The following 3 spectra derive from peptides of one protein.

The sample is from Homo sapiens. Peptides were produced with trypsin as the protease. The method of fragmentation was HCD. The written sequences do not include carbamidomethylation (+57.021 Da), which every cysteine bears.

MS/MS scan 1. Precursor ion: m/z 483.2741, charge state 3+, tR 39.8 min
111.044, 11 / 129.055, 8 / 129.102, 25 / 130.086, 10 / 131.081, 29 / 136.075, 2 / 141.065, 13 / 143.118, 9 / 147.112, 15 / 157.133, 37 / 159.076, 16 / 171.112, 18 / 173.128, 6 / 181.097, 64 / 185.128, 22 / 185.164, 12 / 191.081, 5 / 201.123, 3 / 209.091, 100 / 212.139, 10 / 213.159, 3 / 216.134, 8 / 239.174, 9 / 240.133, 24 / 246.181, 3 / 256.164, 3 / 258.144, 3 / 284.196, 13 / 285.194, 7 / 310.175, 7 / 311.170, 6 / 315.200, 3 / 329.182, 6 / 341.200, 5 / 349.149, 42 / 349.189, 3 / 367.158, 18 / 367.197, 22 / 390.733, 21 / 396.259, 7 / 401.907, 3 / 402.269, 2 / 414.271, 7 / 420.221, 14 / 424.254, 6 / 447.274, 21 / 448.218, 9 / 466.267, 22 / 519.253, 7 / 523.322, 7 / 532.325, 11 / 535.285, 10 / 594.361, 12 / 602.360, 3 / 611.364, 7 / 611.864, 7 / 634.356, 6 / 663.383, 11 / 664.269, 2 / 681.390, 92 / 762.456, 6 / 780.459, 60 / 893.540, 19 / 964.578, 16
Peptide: EPGTVALVSKVGYK (confidence 0.99)
Marked peaks:
111.044, 11 "n/a" / 129.055, 8 "n/a" / 129.102, 25 "y1-18" / 130.086, 10 "y1-17" / 131.081, 29 "GT-28 internal" / 136.075, 2 "imm(Y)" / 141.065, 13 "GT-18 internal" / 143.118, 9 "VA-28 internal" / 147.112, 15 "y1" / 157.133, 37 "AL-28 internal" / 159.076, 16 "GT internal" / 171.112, 18 "VA internal" / 173.128, 6 "TV-28 internal" / 181.097, 64 "n/a" / 185.128, 22 "AL internal" / 185.164, 12 "LV-28 internal" / 191.081, 5 "n/a" / 201.123, 3 "TV internal" / 209.091, 100 "b2-18" / 212.139, 10 "n/a" / 213.159, 3 "LV internal" / 216.134, 8 "SK internal" / 239.174, 9 "n/a" / 240.133, 24 "GTV-18 internal" / 246.181, 3 "n/a" / 256.164, 3 "n/a" / 258.144, 3 "GTV internal" / 284.196, 13 "VAL internal" / 285.194, 7 "KVG internal" / 310.175, 7 "y2" / 311.170, 6 "n/a" / 315.200, 3 "VSK internal" / 329.182, 6 "GTVA internal" / 341.200, 5 "y6(2+)" / 349.149, 42 "n/a" / 349.189, 3 "y3-18" / 367.158, 18 "b4-18" / 367.197, 22 "y3" / 390.733, 21 "y7(2+)" / 396.259, 7 "n/a" / 401.907, 3 "n/a" / 402.269, 2 "n/a" / 414.271, 7 "VSKV internal" / 420.221, 14 "n/a" / 424.254, 6 "n/a" / 447.274, 21 "y8(2+)" / 448.218, 9 "n/a" / 466.267, 22 "y4" / 519.253, 7 "n/a" / 523.322, 7 "y10-18(2+)" / 532.325, 11 "y10(2+)" / 535.285, 10 "n/a" / 594.361, 12 "y5" / 602.360, 3 "y12-18(2+)" / 611.364, 7 "y12(2+)" / 611.864, 7 "y12(2+)+i" / 634.356, 6 "n/a" / 663.383, 11 "y6-18" / 664.269, 2 "n/a" / 681.390, 92 "y6" / 762.456, 6 "y7-18" / 780.459, 60 "y7" / 893.540, 19 "y8" / 964.578, 16 "y9"

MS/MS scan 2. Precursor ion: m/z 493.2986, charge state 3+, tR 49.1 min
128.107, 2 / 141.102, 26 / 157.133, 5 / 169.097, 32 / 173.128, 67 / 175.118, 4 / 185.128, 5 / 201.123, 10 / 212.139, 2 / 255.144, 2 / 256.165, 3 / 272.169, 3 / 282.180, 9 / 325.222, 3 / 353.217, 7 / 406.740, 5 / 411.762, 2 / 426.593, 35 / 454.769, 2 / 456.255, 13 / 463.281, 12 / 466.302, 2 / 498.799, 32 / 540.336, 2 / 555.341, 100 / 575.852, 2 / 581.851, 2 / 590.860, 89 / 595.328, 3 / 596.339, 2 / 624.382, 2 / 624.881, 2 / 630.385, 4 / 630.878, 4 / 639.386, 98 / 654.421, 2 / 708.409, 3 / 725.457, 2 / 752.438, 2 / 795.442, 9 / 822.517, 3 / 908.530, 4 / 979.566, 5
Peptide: SLPALALSLRPSPR (confidence 0.99)
Marked peaks:
128.107, 2 "n/a" / 141.102, 26 "PA-28 internal" / 157.133, 5 "AL-28 internal" / 169.097, 32 "PA internal" / 173.128, 67 "a2" / 175.118, 4 "y1" / 185.128, 5 "AL internal" / 201.123, 10 "b2" / 212.139, 2 "n/a" / 255.144, 2 "y2-17" / 256.165, 3 "ALA internal" / 272.169, 3 "y2" / 282.180, 9 "LPA internal" / 325.222, 3 "n/a" / 353.217, 7 "PALA internal" / 406.740, 5 "y7(2+)" / 411.762, 2 "n/a" / 426.593, 35 "y12(3+)" / 454.769, 2 "y8-17(2+)" / 456.255, 13 "y4" / 463.281, 12 "y8(2+)" / 466.302, 2 "PALAL internal" / 498.799, 32 "y9(2+)" / 540.336, 2 "n/a" / 555.341, 100 "y10(2+)" / 575.852, 2 "n/a" / 581.851, 2 "y11-18(2+)" / 590.860, 89 "y11(2+)" / 595.328, 3 "y5-17" / 596.339, 2 "n/a" / 624.382, 2 "n/a" / 624.881, 2 "n/a" / 630.385, 4 "y12-18(2+)" / 630.878, 4 "y12-17(2+)" / 639.386, 98 "y12(2+)" / 654.421, 2 "n/a" / 708.409, 3 "y6-17" / 725.457, 2 "n/a" / 752.438, 2 "n/a" / 795.442, 9 "y7-17" / 822.517, 3 "n/a" / 908.530, 4 "y8-17" / 979.566, 5 "y9-17"

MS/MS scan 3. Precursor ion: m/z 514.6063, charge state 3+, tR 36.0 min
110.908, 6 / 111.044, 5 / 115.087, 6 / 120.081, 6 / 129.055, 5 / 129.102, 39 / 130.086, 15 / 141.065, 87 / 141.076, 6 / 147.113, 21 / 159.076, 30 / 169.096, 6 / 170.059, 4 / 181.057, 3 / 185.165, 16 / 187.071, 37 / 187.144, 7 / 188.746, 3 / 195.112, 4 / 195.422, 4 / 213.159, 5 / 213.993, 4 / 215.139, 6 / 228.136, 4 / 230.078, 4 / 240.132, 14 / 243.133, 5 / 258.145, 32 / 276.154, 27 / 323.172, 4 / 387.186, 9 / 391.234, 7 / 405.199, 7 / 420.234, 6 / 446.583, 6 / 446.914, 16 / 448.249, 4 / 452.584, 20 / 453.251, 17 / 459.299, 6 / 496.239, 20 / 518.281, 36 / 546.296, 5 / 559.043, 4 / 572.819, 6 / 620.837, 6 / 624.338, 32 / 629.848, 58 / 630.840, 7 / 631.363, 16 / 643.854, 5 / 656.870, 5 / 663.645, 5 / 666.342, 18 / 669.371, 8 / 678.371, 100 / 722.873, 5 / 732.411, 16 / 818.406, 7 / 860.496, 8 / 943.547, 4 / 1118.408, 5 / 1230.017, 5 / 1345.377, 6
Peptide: ADPPATEKTLLEEK (confidence 0.99)
Marked peaks:
110.908, 6 "n/a" / 111.044, 5 "n/a" / 115.087, 6 "n/a" / 120.081, 6 "n/a" / 129.055, 5 "n/a" / 129.102, 39 "y1-18" / 130.086, 15 "y1-17" / 141.065, 87 "n/a" / 141.076, 6 "n/a" / 147.113, 21 "y1" / 159.076, 30 "a2" / 169.096, 6 "PA internal" / 170.059, 4 "n/a" / 181.057, 3 "n/a" / 185.165, 16 "n/a" / 187.071, 37 "b2" / 187.144, 7 "TL-28 internal" / 188.746, 3 "n/a" / 195.112, 4 "PP internal" / 195.422, 4 "n/a" / 213.159, 5 "n/a" / 213.993, 4 "n/a" / 215.139, 6 "TL internal" / 228.136, 4 "n/a" / 230.078, 4 "n/a" / 240.132, 14 "n/a" / 243.133, 5 "LE internal" / 258.145, 32 "y2-18" / 276.154, 27 "y2" / 323.172, 4 "n/a" / 387.186, 9 "y3-18" / 391.234, 7 "n/a" / 405.199, 7 "y3" / 420.234, 6 "y11(3+)" / 446.583, 6 "n/a" / 446.914, 16 "n/a" / 448.249, 4 "n/a" / 452.584, 20 "y12(3+)" / 453.251, 17 "n/a" / 459.299, 6 "n/a" / 496.239, 20 "PPATE internal" / 518.281, 36 "y4" / 546.296, 5 "n/a" / 559.043, 4 "n/a" / 572.819, 6 "n/a" / 620.837, 6 "y11-18(2+)" / 624.338, 32 "PPATEK internal" / 629.848, 58 "y11(2+)" / 630.840, 7 "n/a" / 631.363, 16 "y5" / 643.854, 5 "n/a" / 656.870, 5 "n/a" / 663.645, 5 "n/a" / 666.342, 18 "n/a" / 669.371, 8 "y12-18(2+)" / 678.371, 100 "y12(2+)" / 722.873, 5 "n/a" / 732.411, 16 "y6" / 818.406, 7 "n/a" / 860.496, 8 "n/a" / 943.547, 4 "n/a" / 1118.408, 5 "n/a" / 1230.017, 5 "n/a" / 1345.377, 6 "n/a"

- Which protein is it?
  GrpE protein homolog 1, mitochondrial (GRPEL1, Q9HAV7).

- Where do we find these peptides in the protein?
  SLPALALSLRPSPR (12-25), ADPPATEKTLLEEK (51-64), EPGTVALVSKVGYK (187-200).

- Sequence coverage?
  Coverage by residue: 42 of 217 (19%).